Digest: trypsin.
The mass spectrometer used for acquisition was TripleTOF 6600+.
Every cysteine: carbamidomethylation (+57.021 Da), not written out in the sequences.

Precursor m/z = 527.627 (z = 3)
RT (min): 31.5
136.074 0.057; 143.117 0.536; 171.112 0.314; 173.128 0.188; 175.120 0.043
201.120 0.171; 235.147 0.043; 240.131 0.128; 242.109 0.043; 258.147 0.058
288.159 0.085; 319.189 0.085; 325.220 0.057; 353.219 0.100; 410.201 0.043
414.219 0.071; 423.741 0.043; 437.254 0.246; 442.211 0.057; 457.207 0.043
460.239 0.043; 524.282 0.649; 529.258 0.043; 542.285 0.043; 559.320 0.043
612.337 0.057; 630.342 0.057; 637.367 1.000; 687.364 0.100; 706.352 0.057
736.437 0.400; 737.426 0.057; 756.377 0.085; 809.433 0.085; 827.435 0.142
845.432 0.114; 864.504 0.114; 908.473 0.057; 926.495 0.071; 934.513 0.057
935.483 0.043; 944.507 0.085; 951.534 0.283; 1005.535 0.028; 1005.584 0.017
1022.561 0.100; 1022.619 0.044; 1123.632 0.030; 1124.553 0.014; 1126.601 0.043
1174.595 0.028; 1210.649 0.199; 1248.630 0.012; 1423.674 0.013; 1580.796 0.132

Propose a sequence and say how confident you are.
GISISTASQVLSYVR
Probability: 99%

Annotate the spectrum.
y_1	175.12
y_3	437.25
y_4	524.28
y_5	637.37
y_5++	319.19
y_6	736.44
y_7	864.50
y_8	951.53
y_9	1022.56
y_10	1123.63
y_11	1210.65
b_2	171.11
b_3	258.15
b_7	630.34
b_9	845.43
b_10	944.51
y_7-H2O++	423.74
y_8-NH3	934.51
y_9-NH3	1005.54
b_3-H2O	240.13
b_4-H2O	353.22
b_7-H2O	612.34
b_9-H2O	827.44
b_10-H2O	926.50
b_12-H2O	1126.60
a_2	143.12
imm. Y	136.07

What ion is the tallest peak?
The annotation at m/z 637.367 is y_5, which stands for the last 5 residues (LSYVR), charge 1+.

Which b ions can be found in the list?
b2, b3, b7, b9 and b10.